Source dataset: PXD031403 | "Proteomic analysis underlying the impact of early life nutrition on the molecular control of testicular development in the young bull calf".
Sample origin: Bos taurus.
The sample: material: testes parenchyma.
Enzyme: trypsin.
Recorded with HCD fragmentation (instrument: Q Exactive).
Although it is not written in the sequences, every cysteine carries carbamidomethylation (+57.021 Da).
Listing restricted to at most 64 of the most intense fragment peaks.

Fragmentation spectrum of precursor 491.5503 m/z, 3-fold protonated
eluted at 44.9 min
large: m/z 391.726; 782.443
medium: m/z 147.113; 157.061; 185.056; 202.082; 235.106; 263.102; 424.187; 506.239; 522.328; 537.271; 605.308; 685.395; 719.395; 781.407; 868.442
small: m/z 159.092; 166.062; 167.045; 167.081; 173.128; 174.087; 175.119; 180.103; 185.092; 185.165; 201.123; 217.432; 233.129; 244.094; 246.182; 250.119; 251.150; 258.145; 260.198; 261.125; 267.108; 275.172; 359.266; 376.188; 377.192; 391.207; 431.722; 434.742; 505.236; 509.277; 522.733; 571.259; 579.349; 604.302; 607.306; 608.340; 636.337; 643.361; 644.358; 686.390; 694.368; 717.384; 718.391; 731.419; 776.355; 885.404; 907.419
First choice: EMAPHMAEWDQK
Chance of being right: 0.90
Calculated monoisotopic mass: 1471.6224 Da
Precursor error: +4.5 ppm
Bond coverage: 5 of 11
Source protein: Isobutyryl-CoA dehydrogenase, mitochondrial (ACAD8, Q0NXR6)
Fragment ions:
- y1, 147.113
- imm(W), 159.092
- y2-NH3, 258.145
- y2, 275.172
- y8++, 522.733
- y9++, 571.259
- y6, 776.355
Likely interfering peptide: SNPYYIVK [z=2] - b2 202.082, y2 246.182, y3 359.266, y4 522.328, y5 685.395, y6 782.443